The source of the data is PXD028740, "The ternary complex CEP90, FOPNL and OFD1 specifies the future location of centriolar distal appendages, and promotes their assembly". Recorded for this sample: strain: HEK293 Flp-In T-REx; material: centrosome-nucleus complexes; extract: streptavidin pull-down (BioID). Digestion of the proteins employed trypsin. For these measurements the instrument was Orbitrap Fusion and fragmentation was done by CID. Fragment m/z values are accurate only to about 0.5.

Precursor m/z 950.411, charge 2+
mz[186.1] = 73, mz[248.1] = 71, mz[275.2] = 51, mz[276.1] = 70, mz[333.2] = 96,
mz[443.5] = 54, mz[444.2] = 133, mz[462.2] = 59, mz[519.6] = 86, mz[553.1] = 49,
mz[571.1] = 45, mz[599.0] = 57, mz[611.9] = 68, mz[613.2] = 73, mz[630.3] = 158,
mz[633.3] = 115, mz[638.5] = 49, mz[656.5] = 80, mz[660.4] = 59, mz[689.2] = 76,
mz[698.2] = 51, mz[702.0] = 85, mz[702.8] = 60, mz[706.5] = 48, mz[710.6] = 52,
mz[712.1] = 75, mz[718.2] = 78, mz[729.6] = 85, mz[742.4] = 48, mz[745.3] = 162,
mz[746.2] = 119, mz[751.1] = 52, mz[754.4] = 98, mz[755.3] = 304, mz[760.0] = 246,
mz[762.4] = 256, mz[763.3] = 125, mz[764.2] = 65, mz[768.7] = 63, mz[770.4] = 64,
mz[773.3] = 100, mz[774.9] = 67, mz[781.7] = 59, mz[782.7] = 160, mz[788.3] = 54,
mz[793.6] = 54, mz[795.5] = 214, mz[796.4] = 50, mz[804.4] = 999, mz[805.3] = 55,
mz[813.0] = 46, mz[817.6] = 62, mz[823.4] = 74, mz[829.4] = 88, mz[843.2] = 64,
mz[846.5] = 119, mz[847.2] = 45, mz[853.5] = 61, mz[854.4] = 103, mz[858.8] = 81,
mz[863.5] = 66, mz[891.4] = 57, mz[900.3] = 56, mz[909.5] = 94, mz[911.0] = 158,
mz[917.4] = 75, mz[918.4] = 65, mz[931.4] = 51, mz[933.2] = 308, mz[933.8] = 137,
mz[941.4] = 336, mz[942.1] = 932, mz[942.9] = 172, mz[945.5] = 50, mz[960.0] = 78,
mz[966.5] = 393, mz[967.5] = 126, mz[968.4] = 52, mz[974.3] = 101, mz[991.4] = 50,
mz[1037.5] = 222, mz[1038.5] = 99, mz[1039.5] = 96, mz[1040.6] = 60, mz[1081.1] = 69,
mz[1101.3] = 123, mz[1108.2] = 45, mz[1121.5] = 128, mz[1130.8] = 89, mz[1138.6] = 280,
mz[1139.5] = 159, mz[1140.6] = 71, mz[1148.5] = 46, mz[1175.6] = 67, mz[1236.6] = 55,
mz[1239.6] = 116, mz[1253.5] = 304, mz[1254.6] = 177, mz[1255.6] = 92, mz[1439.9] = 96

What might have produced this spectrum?
QFGQWDTAGFENEDQK
Match confidence: 99%
Lower-ranked matches: n/a

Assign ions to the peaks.
248.1 a2 | 275.2 y2 | 276.1 b2 | 333.2 b3 | 444.2 b4-17 | 519.6 y9^2 | 630.3 b5-17 | 633.3 y5 | 745.3 b6-17 or y6-17 | 762.4 y6 or b6 | 813.0 y14^2 | 846.5 b7-17 | 863.5 b7 | 891.4 y7-18 | 909.5 y7 | 917.4 b8-17 | 941.4 precursor-18^2 | 966.5 y8 | 967.5 y8+i | 991.4 b9 | 1037.5 y9 | 1038.5 y9+i | 1121.5 b10-17 or y10-17 | 1138.6 y10 or b10 | 1236.6 y11-17 | 1239.6 a11 | 1253.5 y11 | 1254.6 y11+i

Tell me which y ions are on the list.
y2, y5, y7, y8, y9, y11 and y14.

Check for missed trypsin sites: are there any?
Count: 0.